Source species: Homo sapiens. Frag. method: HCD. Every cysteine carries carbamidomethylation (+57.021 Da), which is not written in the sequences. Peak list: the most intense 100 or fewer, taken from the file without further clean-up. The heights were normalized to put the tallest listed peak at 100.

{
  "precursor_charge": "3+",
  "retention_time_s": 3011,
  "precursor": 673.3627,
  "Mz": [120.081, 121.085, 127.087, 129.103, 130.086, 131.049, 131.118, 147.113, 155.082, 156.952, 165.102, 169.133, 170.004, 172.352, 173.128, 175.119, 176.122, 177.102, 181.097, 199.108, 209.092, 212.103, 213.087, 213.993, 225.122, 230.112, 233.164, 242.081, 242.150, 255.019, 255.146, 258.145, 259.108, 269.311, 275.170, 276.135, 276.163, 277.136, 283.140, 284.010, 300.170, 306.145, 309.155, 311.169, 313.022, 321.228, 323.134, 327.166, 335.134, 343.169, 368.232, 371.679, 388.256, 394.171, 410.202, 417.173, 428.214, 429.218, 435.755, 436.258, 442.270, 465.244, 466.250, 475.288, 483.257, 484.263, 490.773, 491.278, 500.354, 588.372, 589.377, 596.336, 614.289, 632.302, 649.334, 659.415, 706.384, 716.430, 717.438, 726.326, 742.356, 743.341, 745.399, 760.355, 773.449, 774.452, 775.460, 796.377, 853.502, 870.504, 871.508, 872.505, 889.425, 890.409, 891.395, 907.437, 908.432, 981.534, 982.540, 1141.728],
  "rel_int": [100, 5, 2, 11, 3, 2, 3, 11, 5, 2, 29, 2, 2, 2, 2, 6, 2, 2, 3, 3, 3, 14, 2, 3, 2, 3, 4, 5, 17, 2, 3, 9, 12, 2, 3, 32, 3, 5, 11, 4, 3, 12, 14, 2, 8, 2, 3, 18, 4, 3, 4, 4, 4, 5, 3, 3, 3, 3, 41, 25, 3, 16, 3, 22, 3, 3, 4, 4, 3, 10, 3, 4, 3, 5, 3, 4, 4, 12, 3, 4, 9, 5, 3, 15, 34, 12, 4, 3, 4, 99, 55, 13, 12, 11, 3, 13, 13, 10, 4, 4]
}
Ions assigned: {"147.113": "y(1) +K", "275.170": "y(2) +Q", "388.256": "y(3) +L", "475.288": "y(4) +S", "588.372": "y(5) +L", "659.415": "y(6) +A", "716.430": "y(7) +G", "773.449": "y(8) +G", "870.504": "y(9) +P", "435.755": "y(9)++", "276.135": "b(2) +FQ", "760.355": "b(7)", "907.437": "b(8) +F", "129.103": "y(1)-H2O", "130.086": "y(1)-NH3", "258.145": "y(2)-NH3", "981.534": "y(10)-NH3", "490.773": "y(10)-H2O++", "259.108": "b(2)-NH3", "742.356": "b(7)-H2O", "743.341": "b(7)-NH3", "889.425": "b(8)-H2O", "890.409": "b(8)-NH3", "127.087": "internal PG-CO", "155.082": "internal PG", "181.097": "internal PT-H2O", "199.108": "internal PT", "212.103": "internal PGG", "230.112": "internal TQ", "242.150": "internal LQ", "283.140": "internal QPG", "306.145": "internal TGF", "309.155": "internal QPT-H2O", "327.166": "internal QPT", "428.214": "internal PTQT", "483.257": "internal PGGALS", "632.302": "internal PTQTGF", "120.081": "imm F", "121.085": "imm F M+1", "277.136": "b(2) M+1", "436.258": "y(9)++ M+1", "491.278": "y(10)-H2O++ M+1", "589.377": "y(5) M+1", "717.438": "y(7) M+1", "774.452": "y(8) M+1", "775.460": "y(8) M+2", "871.508": "y(9) M+1", "872.505": "y(9) M+2", "982.540": "y(10)-NH3 M+1"}
Peptide: FQPTQTGFLQPGGALSLQK
Confidence: very high, 99%
PTMs: none | Molecular formula: C92H144N24O27 | Calculated mass: 2017.0633 Da | Error: +1.5 ppm | Explained intensity: 78% | Protein: G protein pathway suppressor 2 (GPS2, Q13227) | Residues: 236-254 | Taxon: Homo sapiens | Stretches of unproven order: F1-Q2, P3-G7, L9-Q10